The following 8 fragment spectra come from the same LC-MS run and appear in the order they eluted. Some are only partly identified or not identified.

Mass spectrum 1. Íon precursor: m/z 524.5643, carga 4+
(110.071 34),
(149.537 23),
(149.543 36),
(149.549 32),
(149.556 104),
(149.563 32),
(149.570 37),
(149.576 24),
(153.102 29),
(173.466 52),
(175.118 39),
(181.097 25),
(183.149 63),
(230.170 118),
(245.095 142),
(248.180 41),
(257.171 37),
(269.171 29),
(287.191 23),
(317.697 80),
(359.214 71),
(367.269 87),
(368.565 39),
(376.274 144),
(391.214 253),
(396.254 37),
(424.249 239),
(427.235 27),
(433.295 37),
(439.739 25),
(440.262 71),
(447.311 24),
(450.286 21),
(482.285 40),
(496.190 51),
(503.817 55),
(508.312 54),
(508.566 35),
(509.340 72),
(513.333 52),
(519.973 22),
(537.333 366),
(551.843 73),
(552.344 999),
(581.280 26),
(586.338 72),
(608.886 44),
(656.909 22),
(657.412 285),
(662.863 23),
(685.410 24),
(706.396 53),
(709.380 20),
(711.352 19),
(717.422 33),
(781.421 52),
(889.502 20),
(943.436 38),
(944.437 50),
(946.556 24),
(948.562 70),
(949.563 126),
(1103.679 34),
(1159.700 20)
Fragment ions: y1+ +K[TMT6plex] (376.274), y2++ +K[TMT6plex] (367.269), y5++ +GTD (503.817), y6+ +P (1103.679), y6++ (552.344), y6+++ (368.565), y7++ +L (608.886), y8++ +P (657.412), y10+++ +PM[Oxidation] (519.973), b1+ +[TMT6plex]-G (287.191), b2+ +H (424.249), b3+ +I (537.333), b3++ (269.171), b4++ +P (317.697), b5+ +M[Oxidation] (781.421), b5++ (391.214), b6++ +P (439.739), b5-CH4SO+ (717.422), a2+ (396.254), a3+ (509.340), precursor-CH4SO++++ (508.312), int. PM[Oxidation] (245.095), H immonium (110.071), intact tag (230.170), precursor-CH4SO++++ 13C (508.566)
Ranked matches:
1) [TMT6plex]-GHIPM[Oxidation]PLPGTDK[TMT6plex]K[TMT6plex] with an M+1 precursor (prob. 99%)
Intensity explained: 67%
Protein match: Carboxypeptidase (CTHT_0061740, G0SFE3)

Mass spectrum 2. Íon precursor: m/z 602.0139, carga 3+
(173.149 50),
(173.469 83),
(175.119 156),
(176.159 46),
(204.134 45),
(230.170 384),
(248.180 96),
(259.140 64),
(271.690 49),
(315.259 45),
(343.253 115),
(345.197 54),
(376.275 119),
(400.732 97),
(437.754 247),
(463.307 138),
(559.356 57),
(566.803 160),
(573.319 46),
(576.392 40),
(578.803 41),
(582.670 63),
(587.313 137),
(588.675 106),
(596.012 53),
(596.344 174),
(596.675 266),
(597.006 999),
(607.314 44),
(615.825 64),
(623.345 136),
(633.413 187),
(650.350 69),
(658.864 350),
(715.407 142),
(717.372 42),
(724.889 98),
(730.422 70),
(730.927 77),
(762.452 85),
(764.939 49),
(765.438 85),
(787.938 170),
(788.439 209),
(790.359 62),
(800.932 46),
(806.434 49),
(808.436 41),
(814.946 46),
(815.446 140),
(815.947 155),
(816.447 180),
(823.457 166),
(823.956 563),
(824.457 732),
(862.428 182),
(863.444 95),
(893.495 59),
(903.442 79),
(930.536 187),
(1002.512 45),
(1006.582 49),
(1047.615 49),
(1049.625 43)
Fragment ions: y1+ +R (175.119), y5+ (559.356), y9+ (930.536), y11++ +K[TMT6plex]D[Carbamidomethyl] (730.422), b1+ +[TMT6plex]-D (345.197), b3++ +K[TMT6plex]D[Carbamidomethyl] (437.754), b6++ +SGN (566.803), b7++ +L (623.345), b8++ +A (658.864), b9++ +I (715.407), b10++ +V (764.939), y2-NH3+ (259.140), b8-NH3++ (650.350), precursor-H2O+++ (596.012), precursor-NH3+++ (596.344), intact tag (230.170), precursor-NH3+++ 13C (596.675), y11++ 13C (730.927), b10++ 13C (765.438)
Ranked matches:
1) [TMT6plex]-DK[TMT6plex]D[Carbamidomethyl]SGNLAIVTR (prob. 75%)

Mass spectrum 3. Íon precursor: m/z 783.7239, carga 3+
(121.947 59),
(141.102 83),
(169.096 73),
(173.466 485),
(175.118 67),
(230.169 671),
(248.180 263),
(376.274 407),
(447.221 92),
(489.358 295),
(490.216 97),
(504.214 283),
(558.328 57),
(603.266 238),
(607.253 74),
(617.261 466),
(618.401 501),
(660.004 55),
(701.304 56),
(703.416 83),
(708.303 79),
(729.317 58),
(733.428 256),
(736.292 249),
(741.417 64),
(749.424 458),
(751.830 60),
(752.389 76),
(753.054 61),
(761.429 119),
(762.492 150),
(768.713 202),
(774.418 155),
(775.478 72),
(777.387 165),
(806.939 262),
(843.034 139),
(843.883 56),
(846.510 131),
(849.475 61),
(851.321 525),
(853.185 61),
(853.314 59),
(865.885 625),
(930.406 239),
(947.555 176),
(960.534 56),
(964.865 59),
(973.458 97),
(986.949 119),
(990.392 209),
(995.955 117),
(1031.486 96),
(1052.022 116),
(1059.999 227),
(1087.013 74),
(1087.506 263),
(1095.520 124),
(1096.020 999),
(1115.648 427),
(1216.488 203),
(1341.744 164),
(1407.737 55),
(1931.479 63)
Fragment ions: y1+ +K[TMT6plex] (376.274), y2+ +L (489.358), y3+ +E (618.401), y4+ +D (733.428), y5+ +L (846.510), y6+ +T (947.555), y8+ +PA (1115.648), y8++ (558.328), y10+ +PE (1341.744), y11++ +R (749.424), y12++ +D (806.939), y15++ +C[Carbamidomethyl]C[Carbamidomethyl]E (1031.486), b2+ +[TMT6plex]-GC[Carbamidomethyl] (447.221), b3+ +C[Carbamidomethyl] (607.253), b4+ +E (736.292), b5+ +D (851.321), b6++ +R (504.214), b8++ +PE (617.261), b10++ +PA (701.304), b11++ +T (751.830), b13++ +LD (865.885), b14++ +E (930.406), b15++ +L (986.949), b6-NH3+ (990.392), b8-NH3+ (1216.488), a4+ (708.303), precursor-H2O+++ (777.387), int. PA-CO (141.102), int. PA (169.096), intact tag (230.169)
Ranked matches:
1) [TMT6plex]-GC[Carbamidomethyl]C[Carbamidomethyl]EDRPEPATLDELK[TMT6plex] with an M+1 precursor (prob. 99%)
Intensity explained: 60%
Protein match: Ino eighty subunit 1 (CTHT_0065000, G0SG46)

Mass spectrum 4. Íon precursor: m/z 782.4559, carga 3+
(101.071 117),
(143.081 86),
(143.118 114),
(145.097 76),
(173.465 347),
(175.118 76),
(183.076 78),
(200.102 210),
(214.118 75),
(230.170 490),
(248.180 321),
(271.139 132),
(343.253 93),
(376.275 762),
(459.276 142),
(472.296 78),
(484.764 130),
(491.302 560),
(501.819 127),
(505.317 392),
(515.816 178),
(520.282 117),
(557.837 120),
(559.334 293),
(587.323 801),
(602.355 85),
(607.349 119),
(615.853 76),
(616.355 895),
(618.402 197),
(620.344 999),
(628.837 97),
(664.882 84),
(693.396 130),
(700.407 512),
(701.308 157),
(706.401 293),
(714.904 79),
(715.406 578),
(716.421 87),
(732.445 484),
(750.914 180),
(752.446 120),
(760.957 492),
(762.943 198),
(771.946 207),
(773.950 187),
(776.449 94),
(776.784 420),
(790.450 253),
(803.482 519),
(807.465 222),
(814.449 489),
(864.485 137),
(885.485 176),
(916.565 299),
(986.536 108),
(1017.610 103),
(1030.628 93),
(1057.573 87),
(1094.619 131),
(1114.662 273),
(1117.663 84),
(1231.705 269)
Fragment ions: y1+ +K[TMT6plex] (376.275), y2+ +E (505.317), y3+ +I (618.402), y4+ +N (732.445), y5+ +A (803.482), y6+ +L (916.565), y7+ +T (1017.610), y8+ +P (1114.662), y8++ (557.837), b5+ (716.421), y11-NH3++ (706.401), Q immonium (101.071), intact tag (230.170)
Ranked matches:
1) [TMT6plex]-RAASTQALSNPTLANIEK[TMT6plex] with an M+2 precursor (prob. 98%)
Intensity explained: 26%
Protein match: Cytochrome c oxidase polypeptide V (CTHT_0001220, G0RZ05)

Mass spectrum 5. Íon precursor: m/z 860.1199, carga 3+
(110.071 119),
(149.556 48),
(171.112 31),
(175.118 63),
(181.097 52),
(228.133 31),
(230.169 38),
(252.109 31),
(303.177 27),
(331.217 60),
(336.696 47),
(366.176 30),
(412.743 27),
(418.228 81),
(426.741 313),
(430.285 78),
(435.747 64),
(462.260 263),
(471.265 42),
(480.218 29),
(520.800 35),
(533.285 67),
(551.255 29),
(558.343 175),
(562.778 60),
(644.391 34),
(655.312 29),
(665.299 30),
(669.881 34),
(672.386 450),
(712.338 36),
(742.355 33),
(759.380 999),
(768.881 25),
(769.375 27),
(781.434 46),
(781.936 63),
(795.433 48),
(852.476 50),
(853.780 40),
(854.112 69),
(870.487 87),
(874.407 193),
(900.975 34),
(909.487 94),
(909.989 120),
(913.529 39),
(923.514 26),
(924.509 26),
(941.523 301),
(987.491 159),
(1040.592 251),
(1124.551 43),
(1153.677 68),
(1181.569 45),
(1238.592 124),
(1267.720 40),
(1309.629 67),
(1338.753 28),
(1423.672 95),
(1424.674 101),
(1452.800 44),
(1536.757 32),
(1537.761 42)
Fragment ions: y1+ +R (175.118), y2+ +Q (303.177), y4+ +MV (533.285), y6+ +PE (759.380), y7+ +D (874.407), y8+ +L (987.491), y9+ +H (1124.551), y9++ (562.778), y10+ +G (1181.569), y11+ +G (1238.592), y12+ +A (1309.629), y12++ (655.312), y13+ +N (1423.672), y13++ (712.338), y14+ +I (1536.757), y14++ (768.881), b1+ +[TMT6plex]-T (331.217), b2+ +V (430.285), b3+ +Q (558.343), b4+ +N (672.386), b6+ +PT (870.487), b7+ +A (941.523), b8+ +V (1040.592), b9+ +I (1153.677), b10+ +N (1267.720), b11+ +A (1338.753), b13+ +GG (1452.800), b14++ +H (795.433), b16++ +LD (909.487), y6-NH3+ (742.355), b6-H2O+ (852.476), b7-H2O+ (923.514), b16-NH3++ (900.975), a4+ (644.391), a7+ (913.529), precursor-NH3+++ (853.780), int. AV (171.112), int. VQ (228.133), int. GGH (252.109), int. HLD (366.176), H immonium (110.071), intact tag (230.169), precursor-NH3+++ 13C (854.112), b16++ 13C (909.989), b7-H2O+ 13C (924.509), y13+ 13C (1424.674), y14+ 13C (1537.761)
Ranked matches:
1) [TMT6plex]-TVQNPTAVINAGGHLDPEMVQR with an M+2 precursor (prob. 99%)
Intensity explained: 79%
Protein match: MIF4G domain-containing protein (CTHT_0071550, G0SFP0)

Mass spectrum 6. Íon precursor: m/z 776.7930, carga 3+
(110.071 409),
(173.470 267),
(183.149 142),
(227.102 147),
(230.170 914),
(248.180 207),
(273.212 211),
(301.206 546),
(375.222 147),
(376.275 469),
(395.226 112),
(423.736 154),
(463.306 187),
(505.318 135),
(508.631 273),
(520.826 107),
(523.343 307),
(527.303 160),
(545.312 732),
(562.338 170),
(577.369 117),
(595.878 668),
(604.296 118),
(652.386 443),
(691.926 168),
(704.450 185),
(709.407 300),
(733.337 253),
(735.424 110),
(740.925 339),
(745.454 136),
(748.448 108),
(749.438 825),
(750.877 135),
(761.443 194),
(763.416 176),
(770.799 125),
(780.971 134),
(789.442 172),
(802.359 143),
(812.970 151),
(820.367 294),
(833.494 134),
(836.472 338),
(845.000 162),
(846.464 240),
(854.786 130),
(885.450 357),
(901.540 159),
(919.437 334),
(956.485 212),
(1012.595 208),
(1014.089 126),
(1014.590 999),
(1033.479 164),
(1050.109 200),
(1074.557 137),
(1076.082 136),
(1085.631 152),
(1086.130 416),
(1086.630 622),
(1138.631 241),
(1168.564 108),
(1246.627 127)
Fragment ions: y1+ +K[TMT6plex] (376.275), y2+ +S (463.306), y5+ +GAI (704.450), y6+ +E (833.494), y7++ +K[TMT6plex] (595.878), y10++ +AID (745.454), y11++ +A (780.971), y12++ +Q (845.000), y13++ +I (901.540), y15++ +PE (1014.590), b1+ +[TMT6plex]-A (301.206), b3+ +PE (527.303), b9+ (1138.631), b10++ +K[TMT6plex] (748.448), b11++ +E (812.970), a1+ (273.212), precursor-H2O+++ (770.799), intact tag (230.170)
Ranked matches:
1) [TMT6plex]-APEIQAAIDK[TMT6plex]EGAISK[TMT6plex] (prob. 99%)
Precursor error: -4.2 ppm
Intensity explained: 34%
Protein match: ATP synthase subunit alpha (CTHT_0073120, G0SHR7)

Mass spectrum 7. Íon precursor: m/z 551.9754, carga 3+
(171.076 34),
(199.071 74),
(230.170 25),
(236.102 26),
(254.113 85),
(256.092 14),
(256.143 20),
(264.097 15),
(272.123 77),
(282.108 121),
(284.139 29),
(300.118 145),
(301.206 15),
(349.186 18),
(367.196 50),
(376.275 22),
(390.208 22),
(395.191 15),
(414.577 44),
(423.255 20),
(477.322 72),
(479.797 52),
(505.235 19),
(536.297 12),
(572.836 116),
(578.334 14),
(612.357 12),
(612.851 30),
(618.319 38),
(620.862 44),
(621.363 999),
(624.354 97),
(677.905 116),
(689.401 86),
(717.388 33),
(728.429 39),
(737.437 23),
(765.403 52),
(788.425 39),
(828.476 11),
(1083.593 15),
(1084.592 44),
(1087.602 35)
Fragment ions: y3+ +SQR (390.208), y4+ +D (505.235), y5+ +I (618.319), y6+ +V (717.388), y7+ +A (788.425), b1+ +[TMT6plex]-A (301.206), b4+ +PPE (624.354), b5+ +L (737.437), intact tag (230.170)
Ranked matches:
1) [TMT6plex]-APPELQAVIDSQR with an M+1 precursor (prob. 90%)
Intensity explained: 11%
Protein match: Putative translation initiation factor (CTHT_0066060, G0SGE7)

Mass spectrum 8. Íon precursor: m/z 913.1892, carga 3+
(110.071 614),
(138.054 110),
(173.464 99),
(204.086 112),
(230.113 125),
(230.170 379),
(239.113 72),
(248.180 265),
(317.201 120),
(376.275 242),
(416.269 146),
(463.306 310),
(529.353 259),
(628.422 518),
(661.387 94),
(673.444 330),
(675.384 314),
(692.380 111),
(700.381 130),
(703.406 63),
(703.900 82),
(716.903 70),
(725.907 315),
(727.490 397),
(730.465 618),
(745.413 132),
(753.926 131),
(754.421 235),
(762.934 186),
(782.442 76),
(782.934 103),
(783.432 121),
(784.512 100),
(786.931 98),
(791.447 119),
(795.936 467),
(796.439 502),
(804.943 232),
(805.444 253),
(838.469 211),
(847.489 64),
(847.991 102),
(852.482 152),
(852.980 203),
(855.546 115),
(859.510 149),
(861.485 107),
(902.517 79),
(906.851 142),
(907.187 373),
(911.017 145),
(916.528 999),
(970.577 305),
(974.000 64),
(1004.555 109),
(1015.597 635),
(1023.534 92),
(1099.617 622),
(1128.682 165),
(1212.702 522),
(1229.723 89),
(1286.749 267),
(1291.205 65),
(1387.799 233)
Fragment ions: y1+ +K[TMT6plex] (376.275), y2+ +S (463.306), y4+ +PI (673.444), y5+ +G (730.465), y6+ +E (859.510), y7+ +G (916.528), y8+ +V (1015.597), y9+ +I (1128.682), y10+ +T (1229.723), y11+ +G (1286.749), y12+ +T (1387.799), y13++ +H (762.934), b1+ +[TMT6plex]-S (317.201), b2+ +V (416.269), b3+ +L (529.353), b4+ +V (628.422), b5+ +V (727.490), b6+ +G (784.512), b7+ +A (855.546), b8+ +D (970.577), b9+ +E (1099.617), b10+ +L (1212.702), b11++ +H (675.384), b12++ +T (725.907), b13++ +G (754.421), b14++ +T (804.943), b15++ +I (861.485), b16++ +V (911.017), y13-H2O++ (753.926), b12-H2O++ (716.903), b13-H2O++ (745.413), b14-H2O++ (795.936), b15-H2O++ (852.482), precursor-H2O+++ (906.851), precursor-NH3+++ (907.187), int. HT (239.113), H immonium (110.071), intact tag (230.170), b14-H2O++ 13C (796.439), b14++ 13C (805.444), b15-H2O++ 13C (852.980)
Ranked matches:
1) [TMT6plex]-SVLVVGADELHTGTIVGEGPISK[TMT6plex] with an M+1 precursor (prob. 99%)
Intensity explained: 83%
Protein match: Type 2C protein phosphatase-like protein (CTHT_0005940, G0RY99)

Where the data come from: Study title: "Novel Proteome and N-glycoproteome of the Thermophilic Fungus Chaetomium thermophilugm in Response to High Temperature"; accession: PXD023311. Sample origin: Thermochaetoides thermophila. Recorded for this sample: strain: CGMCC 3.17990; material: mycelium; medium: CCM medium; time: 3 days growth; temperature: 30, 50 and 55 °C mixed in one TMT set; fraction: 3. Protein cleavage by trypsin. The mass spectrometer used was Q Exactive Plus, with HCD as the fragmentation method.